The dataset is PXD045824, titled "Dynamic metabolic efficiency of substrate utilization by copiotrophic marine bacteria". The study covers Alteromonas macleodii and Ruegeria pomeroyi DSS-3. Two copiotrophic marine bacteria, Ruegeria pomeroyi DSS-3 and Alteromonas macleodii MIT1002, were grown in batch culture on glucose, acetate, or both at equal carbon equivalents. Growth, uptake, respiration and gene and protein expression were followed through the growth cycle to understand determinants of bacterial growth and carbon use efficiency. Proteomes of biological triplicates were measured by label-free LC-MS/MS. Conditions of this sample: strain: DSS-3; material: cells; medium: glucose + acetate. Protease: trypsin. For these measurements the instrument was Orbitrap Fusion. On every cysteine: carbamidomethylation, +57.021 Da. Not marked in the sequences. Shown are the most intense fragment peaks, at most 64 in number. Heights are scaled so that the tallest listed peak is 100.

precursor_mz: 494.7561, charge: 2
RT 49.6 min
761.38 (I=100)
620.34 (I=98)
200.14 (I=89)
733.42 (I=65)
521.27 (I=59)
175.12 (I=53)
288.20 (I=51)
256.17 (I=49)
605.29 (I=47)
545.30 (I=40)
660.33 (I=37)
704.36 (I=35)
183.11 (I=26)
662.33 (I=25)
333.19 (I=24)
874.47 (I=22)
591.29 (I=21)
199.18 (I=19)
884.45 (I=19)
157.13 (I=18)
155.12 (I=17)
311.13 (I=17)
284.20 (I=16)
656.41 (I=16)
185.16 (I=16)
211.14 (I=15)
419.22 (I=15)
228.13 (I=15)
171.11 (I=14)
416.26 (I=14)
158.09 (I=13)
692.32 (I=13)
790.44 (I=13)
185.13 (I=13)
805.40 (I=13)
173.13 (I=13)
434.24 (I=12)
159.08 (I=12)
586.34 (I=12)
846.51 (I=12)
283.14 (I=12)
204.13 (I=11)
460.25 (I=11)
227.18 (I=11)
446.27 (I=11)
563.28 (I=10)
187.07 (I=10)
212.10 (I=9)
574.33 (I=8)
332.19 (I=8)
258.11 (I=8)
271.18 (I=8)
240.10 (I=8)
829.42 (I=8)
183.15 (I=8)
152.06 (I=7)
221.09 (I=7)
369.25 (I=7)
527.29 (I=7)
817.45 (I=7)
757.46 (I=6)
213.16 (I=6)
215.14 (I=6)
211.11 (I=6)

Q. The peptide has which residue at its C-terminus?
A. Arginine, R.

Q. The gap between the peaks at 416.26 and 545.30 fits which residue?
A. That is a gap of 129.04, so it matches glutamate (E) (residue mass 129.04).

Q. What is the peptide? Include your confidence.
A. NLTDEQLR - 99%

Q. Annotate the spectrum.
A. [(175.12, "y1"), (288.20, "y2"), (416.26, "y3"), (545.30, "y4"), (660.33, "y5"), (761.38, "y6"), (874.47, "y7"), (228.13, "b2"), (158.09, "y1-NH3"), (271.18, "y2-NH3"), (527.29, "y4-H2O"), (211.11, "b2-NH3"), (200.14, "a2")]

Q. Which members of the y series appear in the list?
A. y1, y2, y3, y4, y5, y6 and y7.

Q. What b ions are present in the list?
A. b2.